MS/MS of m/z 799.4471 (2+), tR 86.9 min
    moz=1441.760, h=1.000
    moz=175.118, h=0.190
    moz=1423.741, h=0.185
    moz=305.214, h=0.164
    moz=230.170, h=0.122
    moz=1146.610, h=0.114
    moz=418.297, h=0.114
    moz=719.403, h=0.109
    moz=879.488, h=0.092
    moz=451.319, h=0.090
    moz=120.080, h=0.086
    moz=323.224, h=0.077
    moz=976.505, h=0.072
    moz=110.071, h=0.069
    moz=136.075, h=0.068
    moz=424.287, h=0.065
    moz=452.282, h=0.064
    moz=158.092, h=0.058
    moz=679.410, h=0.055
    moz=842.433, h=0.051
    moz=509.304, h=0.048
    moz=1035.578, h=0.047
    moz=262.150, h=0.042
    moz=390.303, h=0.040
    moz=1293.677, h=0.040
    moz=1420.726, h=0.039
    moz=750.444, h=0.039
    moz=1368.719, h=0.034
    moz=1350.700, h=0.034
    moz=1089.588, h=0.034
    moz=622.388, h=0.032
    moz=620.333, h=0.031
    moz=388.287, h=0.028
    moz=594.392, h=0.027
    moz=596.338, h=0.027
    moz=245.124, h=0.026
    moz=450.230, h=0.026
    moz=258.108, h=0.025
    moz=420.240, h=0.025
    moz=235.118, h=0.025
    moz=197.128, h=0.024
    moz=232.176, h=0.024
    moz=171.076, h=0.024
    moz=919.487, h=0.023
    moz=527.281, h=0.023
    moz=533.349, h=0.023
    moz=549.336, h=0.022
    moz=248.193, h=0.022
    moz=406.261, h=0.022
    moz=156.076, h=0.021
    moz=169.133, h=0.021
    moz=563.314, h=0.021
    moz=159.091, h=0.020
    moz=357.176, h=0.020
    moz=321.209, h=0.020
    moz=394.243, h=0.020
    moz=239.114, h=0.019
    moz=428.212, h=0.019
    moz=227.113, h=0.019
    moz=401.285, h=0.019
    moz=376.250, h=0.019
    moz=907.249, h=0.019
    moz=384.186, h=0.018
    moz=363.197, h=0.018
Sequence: (tmtpro)-FGLGAEVGISTSR
Confidence: high
Other candidates: nothing close
Modified residues: a TMTpro tag on the N-terminus
Matched intensity: 38%
Cleavages seen: 12 of 12
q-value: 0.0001
Source protein: Delta-1-pyrroline-5-carboxylate synthase (Aldh18a1, Q9Z110)
Protein positions: 733-745
Taxon: Mus musculus
Neutral mass: 1596.880 Da
Stretches of unproven order: none
Fragment assignments: y1 (175.12) | tag ion (305.21) | y12 (1146.61) | y7 (719.40) | b6 (879.49) | immonium F (120.08) | y10 (976.51) | a1 (424.29) | b1 (452.28) | y1-NH3 (158.09) | b4 (679.41) | b2 (509.30) | b8 (1035.58) | y2 (262.15) | b5 (750.44) | y11 (1089.59) | b3 (622.39) | y6 (620.33) | a3 (594.39) | y2-NH3 (245.12) | y4 (450.23) | internal GAE (258.11) | y9 (919.49) | y5 (563.31) | internal GAEV (357.18) | y3 (363.20)

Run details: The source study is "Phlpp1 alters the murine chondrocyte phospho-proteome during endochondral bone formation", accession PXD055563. Species of origin: Mus musculus. Sample details: material: chondrocytes; extract: total protein (unenriched); fraction: 11. Proteolysis: trypsin. The experiment used Orbitrap Fusion Lumos as its mass spectrometer.